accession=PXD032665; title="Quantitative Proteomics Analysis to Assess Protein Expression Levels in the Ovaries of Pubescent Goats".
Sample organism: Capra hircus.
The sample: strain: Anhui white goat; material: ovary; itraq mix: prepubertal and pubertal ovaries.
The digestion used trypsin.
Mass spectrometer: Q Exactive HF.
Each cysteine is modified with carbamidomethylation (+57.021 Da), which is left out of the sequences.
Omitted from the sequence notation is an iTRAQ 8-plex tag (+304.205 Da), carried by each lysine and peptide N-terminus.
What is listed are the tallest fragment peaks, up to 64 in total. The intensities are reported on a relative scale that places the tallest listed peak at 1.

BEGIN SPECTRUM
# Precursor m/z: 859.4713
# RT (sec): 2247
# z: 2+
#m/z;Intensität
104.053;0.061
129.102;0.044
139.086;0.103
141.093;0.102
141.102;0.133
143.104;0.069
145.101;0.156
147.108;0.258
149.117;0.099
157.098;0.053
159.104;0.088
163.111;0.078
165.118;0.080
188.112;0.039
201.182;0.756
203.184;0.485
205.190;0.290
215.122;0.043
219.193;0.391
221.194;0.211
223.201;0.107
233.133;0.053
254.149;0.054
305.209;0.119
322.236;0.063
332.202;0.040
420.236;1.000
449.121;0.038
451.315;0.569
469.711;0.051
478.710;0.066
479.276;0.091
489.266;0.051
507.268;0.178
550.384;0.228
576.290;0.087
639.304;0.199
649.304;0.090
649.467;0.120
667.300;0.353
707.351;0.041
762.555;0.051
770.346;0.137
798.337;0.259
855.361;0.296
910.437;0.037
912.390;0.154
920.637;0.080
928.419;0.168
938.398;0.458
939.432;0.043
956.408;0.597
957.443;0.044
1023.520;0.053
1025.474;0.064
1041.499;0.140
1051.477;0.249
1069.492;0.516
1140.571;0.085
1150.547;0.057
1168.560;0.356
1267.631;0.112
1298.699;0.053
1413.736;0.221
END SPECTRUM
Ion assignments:
104.053: imm(M)
305.209: tag ion
420.236: b(1)
451.315: y(1)
479.276: a(2)
489.266: b(2)-H2O
507.268: b(2)
550.384: y(2)
639.304: a(3)
667.300: b(3)
770.346: a(4)
798.337: b(4)
855.361: b(5)
928.419: a(6)
938.398: b(6)-H2O
956.408: b(6)
1041.499: a(7)
1051.477: b(7)-H2O
1069.492: b(7)
1140.571: a(8)
1150.547: b(8)-H2O
1168.560: b(8)
1267.631: b(9)
1298.699: y(9)
Assignment: DSCMGTLVVK [secure]
Precursor mass error: -4.9 ppm
Intensity explained: 56%
Bonds covered: 9 of 9
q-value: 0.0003
Order taken from the database: none